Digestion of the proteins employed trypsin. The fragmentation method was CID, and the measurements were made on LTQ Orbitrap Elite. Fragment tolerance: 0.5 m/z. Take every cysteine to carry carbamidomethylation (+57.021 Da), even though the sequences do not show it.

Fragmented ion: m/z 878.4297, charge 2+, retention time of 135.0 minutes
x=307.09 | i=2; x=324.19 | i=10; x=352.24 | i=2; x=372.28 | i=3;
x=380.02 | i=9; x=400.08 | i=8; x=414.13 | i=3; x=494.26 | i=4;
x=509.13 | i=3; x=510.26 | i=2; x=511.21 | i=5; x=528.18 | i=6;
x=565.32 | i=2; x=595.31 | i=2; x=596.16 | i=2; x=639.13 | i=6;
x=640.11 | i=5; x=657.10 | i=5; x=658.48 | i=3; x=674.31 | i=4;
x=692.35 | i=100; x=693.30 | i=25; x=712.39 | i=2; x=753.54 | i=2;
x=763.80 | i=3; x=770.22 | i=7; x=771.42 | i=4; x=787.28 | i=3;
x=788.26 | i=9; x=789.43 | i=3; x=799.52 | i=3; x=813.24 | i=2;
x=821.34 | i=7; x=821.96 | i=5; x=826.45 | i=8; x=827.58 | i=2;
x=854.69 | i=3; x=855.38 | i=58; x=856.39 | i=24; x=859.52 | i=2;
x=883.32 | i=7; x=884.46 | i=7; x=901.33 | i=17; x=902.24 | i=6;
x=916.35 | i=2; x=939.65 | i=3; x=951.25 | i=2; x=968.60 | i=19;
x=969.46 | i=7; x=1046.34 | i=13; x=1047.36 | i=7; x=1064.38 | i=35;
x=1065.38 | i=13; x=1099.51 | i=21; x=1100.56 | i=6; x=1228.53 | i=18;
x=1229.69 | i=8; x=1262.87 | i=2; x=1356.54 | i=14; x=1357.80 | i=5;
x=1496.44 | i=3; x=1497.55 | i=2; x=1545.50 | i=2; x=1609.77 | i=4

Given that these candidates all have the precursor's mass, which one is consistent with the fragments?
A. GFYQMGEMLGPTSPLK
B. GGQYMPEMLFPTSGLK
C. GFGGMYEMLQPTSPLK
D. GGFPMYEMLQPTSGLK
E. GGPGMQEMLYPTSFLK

E, which is GGPGMQEMLYPTSFLK. Tally of matched b and y ions: 4 for A, 4 for B, 4 for C, 3 for D and 18 for E.

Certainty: confident, 99%
Ions assigned:
400.08: b5+
494.26: y4+
511.21: b6-NH3+
528.18: b6+
595.31: y5+
639.13: b7-H2O+
657.10: b7+
674.31: y6-H2O+
692.35: y6+
693.30: y6+ M+1
770.22: b8-H2O+
788.26: b8+
789.43: b8+ M+1
821.34: y14++
855.38: y7+
856.39: y7+ M+1
883.32: b9-H2O+
901.33: b9+
902.24: b9+ M+1
968.60: y8+
969.46: y8+ M+1
1046.34: b10-H2O+
1064.38: b10+
1065.38: b10+ M+1
1099.51: y9+
1100.56: y9+ M+1
1228.53: y10+
1229.69: y10+ M+1
1356.54: y11+
1609.77: b15+